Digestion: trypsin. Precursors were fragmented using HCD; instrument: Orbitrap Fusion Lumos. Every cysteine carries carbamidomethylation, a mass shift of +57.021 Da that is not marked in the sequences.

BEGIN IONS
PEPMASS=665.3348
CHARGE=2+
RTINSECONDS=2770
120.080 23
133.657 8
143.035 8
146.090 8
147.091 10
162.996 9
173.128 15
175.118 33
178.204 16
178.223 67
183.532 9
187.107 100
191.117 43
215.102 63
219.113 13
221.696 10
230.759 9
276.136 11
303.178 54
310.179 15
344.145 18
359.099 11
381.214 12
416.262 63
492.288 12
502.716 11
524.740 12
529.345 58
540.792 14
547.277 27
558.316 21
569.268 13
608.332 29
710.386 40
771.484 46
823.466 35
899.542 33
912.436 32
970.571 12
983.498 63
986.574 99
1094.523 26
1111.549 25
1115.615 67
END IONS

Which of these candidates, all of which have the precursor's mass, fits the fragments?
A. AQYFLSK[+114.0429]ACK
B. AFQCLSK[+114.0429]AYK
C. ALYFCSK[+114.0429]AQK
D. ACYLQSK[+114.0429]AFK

B; AFQCLSK[+114.0429]AYK. Number of matched b and y ions: 0 for A, 7 for B, 0 for C and 0 for D.

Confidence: very strong
Peak identities:
Imm-F	120.08
a2	191.12
b2	219.11
y2	310.18
y3	381.21
y8-H2O²⁺	547.28
y5	710.39
y6	823.47
y7	983.50
y8-NH3	1094.52
y8	1111.55